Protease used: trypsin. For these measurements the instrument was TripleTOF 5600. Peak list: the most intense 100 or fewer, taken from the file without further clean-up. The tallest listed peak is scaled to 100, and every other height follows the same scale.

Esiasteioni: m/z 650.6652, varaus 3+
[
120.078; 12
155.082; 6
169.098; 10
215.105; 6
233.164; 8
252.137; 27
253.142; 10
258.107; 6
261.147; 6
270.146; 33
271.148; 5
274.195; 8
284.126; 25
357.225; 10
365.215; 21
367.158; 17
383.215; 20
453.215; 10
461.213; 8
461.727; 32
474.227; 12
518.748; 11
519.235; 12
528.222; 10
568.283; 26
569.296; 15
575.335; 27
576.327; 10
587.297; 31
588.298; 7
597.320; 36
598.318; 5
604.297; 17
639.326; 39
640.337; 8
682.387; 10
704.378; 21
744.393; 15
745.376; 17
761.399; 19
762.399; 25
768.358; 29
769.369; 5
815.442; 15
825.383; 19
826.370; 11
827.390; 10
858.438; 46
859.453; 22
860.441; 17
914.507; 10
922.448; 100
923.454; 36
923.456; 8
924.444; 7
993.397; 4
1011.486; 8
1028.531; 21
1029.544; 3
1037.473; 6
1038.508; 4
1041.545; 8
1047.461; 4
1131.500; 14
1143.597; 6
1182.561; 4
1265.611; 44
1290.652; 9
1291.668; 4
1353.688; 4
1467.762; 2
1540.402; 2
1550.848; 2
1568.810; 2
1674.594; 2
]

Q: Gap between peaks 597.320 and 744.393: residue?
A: The difference is 147.073, which corresponds to phenylalanine (F), residue mass 147.068.

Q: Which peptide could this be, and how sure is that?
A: VDPATIFGLNPGEAFM[+15.9949]VR [0.99]

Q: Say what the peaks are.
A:
| m/z | ion |
|---|---|
| 120.078 | imm(F) |
| 215.105 | b2 |
| 252.137 | int. PAT-H2O |
| 253.142 | int. PAT-H2O iso1 |
| 258.107 | int. GEA |
| 270.146 | int. PAT |
| 271.148 | int. PAT iso1 |
| 284.126 | int. DPA |
| 357.225 | y3-CH4SO |
| 453.215 | y8-NH3++ |
| 461.727 | y8++ |
| 518.748 | y9++ |
| 568.283 | y4 |
| 597.320 | b6 |
| 598.318 | b6 iso1 |
| 639.326 | y5 |
| 744.393 | b7 |
| 761.399 | y7-CH4SO |
| 768.358 | y6 |
| 769.369 | y6 iso1 |
| 825.383 | y7 |
| 859.453 | y16-H2O++ |
| 914.507 | b9 |
| 922.448 | y8 |
| 923.454 | y8 iso1 |
| 923.456 | y8 iso1 |
| 1028.531 | b10 |
| 1353.688 | y12 |

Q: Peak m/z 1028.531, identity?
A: At m/z 1028.531 the ion is b10, which denotes the first 10 residues (VDPATIFGLN), charge 1+.

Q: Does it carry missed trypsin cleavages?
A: No site was missed.